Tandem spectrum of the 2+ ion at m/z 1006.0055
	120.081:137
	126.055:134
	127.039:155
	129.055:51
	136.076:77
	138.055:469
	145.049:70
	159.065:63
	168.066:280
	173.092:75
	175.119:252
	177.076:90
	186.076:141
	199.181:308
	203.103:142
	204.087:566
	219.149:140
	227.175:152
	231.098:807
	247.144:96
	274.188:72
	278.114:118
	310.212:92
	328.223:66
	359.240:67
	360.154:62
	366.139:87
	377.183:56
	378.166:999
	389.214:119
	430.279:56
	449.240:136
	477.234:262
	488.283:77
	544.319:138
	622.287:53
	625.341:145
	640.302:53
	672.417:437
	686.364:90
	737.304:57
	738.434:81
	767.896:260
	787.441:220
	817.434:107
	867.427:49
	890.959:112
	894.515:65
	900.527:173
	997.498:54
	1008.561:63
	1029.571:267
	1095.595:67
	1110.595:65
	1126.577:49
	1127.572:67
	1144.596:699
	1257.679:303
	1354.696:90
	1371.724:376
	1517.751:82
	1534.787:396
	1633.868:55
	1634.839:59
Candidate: TEFVYNIDEIDKNAAIR
Match confidence: confident, 99%
Other contenders: none close
Calculated mass: 2010.0058 Da | Intensity explained: 67% | Cleavages seen: 14 of 16 | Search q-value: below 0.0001 | Source protein: Sulfatase N-terminal domain-containing protein (DPMN_016123, A0A9D4N937) | Observed mass: 2009.996 Da | Stretches of unproven order: T1-E2, A15-I16
Assignments: 120.081 = imm. F; 136.076 = imm. Y; 175.119 = y1+; 203.103 = a2+; 219.149 = internal FV-CO; 231.098 = b2+; 247.144 = internal FV; 278.114 = internal YN; 359.240 = y3+; 360.154 = b3-H2O+; 377.183 = internal VYN; 378.166 = b3+; 430.279 = y4+; 449.240 = a4+; 477.234 = b4+; 544.319 = y5+; 622.287 = b5-H2O+; 640.302 = b5+; 672.417 = y6+; 686.364 = y12++; 767.896 = y13++; 787.441 = y7+; 817.434 = y14++; 867.427 = b7+; 890.959 = y15++; 900.527 = y8+; 997.498 = precursor-NH3++; 1029.571 = y9+; 1126.577 = y10-H2O+; 1127.572 = y10-NH3+; 1144.596 = y10+; 1257.679 = y11+; 1354.696 = y12-NH3+; 1371.724 = y12+; 1517.751 = y13-NH3+; 1534.787 = y13+; 1633.868 = y14+

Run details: The sample derives from Dreissena rostriformis bugensis. The sample: material: digestive gland. The protease here was trypsin. The spectra were recorded on Q Exactive HF-X.